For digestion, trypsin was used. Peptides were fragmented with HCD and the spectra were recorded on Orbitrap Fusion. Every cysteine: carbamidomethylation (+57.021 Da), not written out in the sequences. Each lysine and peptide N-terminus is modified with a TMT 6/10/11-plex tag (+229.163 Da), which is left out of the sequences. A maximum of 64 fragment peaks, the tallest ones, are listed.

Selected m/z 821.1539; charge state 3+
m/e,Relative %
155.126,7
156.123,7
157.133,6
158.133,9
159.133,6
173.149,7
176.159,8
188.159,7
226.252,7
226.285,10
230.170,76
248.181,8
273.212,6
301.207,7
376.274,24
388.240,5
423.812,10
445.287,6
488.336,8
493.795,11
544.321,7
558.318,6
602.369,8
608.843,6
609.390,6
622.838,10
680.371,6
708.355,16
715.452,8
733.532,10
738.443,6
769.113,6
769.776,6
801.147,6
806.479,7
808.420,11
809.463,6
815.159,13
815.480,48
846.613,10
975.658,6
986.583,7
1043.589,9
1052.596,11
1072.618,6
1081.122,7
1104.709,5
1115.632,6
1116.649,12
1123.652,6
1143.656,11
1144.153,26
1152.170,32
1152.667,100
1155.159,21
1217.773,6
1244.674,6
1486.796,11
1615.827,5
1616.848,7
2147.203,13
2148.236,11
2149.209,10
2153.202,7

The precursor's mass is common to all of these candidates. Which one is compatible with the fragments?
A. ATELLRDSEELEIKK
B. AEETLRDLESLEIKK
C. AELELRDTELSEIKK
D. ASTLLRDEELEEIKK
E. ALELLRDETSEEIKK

ASTLLRDEELEEIKK, choice D. Matched b and y ions by option: 18 for A, 12 for B, 12 for C, 25 for D and 13 for E.

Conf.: confident, 99%
Marked peaks:
* 230.17 = intact tag
* 273.21 = a1
* 301.21 = b1
* 376.27 = y1
* 388.24 = b2
* 423.81 = y3++
* 488.34 = y4++
* 493.80 = b7++
* 558.32 = b8++
* 602.37 = b4
* 609.39 = y6++
* 622.84 = b9++
* 715.45 = b5
* 733.53 = y2
* 738.44 = y8++
* 808.42 = b12++
* 815.16 = precursor-H2O+++
* 815.48 = precursor-NH3+++
* 846.61 = y3
* 975.66 = y4
* 986.58 = b7
* 1043.59 = b14++
* 1072.62 = y14-NH3++
* 1081.12 = y14++
* 1104.71 = y5
* 1115.63 = b8
* 1217.77 = y6
* 1244.67 = b9
* 1486.80 = b11
* 1615.83 = b12